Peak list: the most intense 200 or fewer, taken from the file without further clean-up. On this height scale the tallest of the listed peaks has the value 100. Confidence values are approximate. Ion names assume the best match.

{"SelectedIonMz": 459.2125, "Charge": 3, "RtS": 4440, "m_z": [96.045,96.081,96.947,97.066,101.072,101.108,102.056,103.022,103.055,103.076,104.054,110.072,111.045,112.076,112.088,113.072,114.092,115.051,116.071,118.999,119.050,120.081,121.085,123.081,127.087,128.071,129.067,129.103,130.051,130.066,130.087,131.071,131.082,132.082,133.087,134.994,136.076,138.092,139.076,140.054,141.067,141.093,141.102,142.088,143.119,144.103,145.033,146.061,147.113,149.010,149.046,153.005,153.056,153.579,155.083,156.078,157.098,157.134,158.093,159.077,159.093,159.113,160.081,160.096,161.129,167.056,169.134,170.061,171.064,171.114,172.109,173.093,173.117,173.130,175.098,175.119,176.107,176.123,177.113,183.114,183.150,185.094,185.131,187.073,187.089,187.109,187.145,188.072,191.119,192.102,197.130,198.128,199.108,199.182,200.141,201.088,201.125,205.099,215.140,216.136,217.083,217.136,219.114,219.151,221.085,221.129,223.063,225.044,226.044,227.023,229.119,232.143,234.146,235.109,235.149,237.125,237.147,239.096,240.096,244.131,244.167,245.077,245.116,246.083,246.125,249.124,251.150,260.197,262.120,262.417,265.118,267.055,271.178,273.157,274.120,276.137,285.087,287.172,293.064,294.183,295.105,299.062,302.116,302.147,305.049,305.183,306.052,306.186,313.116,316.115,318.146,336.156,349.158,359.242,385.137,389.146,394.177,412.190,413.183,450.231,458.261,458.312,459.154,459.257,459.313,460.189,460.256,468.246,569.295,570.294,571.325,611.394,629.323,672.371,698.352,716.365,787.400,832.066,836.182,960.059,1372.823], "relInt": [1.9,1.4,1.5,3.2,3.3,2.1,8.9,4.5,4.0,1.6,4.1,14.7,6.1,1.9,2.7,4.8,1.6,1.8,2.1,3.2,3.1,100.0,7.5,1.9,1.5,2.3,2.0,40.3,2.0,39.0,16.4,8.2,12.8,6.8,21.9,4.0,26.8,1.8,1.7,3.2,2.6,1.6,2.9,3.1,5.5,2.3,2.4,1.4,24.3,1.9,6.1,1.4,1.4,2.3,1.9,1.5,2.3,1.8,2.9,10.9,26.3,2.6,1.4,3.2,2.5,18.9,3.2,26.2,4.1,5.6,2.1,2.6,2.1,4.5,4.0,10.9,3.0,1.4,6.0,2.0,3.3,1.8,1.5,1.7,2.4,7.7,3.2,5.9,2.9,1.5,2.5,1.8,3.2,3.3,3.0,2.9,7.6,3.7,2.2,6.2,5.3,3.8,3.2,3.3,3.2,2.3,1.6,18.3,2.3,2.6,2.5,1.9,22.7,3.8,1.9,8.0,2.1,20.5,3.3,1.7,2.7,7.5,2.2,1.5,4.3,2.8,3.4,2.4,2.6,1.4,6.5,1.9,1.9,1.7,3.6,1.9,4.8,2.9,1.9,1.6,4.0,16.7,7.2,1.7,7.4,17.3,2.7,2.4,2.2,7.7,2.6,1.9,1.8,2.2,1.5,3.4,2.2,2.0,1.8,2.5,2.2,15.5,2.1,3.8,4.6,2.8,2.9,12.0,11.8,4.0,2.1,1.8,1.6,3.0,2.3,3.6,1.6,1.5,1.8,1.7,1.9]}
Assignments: immonium K at 101.108, immonium E at 102.056, immonium F at 120.081, immonium F 13C at 121.085, y1-H2O+ at 129.103, y1-NH3+ at 130.087, a2+ at 131.082, immonium Y at 136.076, b2-H2O+ at 141.067, y1+ at 147.113, b2+ at 159.077, immonium W at 159.093, b2+ 13C at 160.081, immonium W 13C at 160.096, y2-H2O+ at 216.136, y2+ at 234.146, y2+ 13C at 235.149, y3-H2O+ at 287.172, y3+ at 305.183, y3+ 13C at 306.186, int(DEA) at 316.115, int(TYA-H2O) at 318.146, int(TYA) at 336.156, int(SWD) at 389.146, int(FTY-H2O) at 394.177, int(FTY) at 412.190, y4+ at 468.246, y5+ at 569.295, y5+ 13C at 570.294, y6-H2O+ at 698.352, y6+ at 716.365, y7+ at 787.400
Peptide candidates:
  ASWDEAFTYASK	99%
Mods: none; Calculated monoisotopic mass: 1374.6092 Da; Intensity explained: 39%; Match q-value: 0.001; Observed mass: 1374.616 Da

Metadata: The study's record names Candidatus Kuenenia stuttgartensis and Candidatus Brocadia sapporoensis. Sample details: material: enrichment culture biomass. Protein digestion was performed with trypsin. Instrument = Q Exactive; fragmentation = HCD.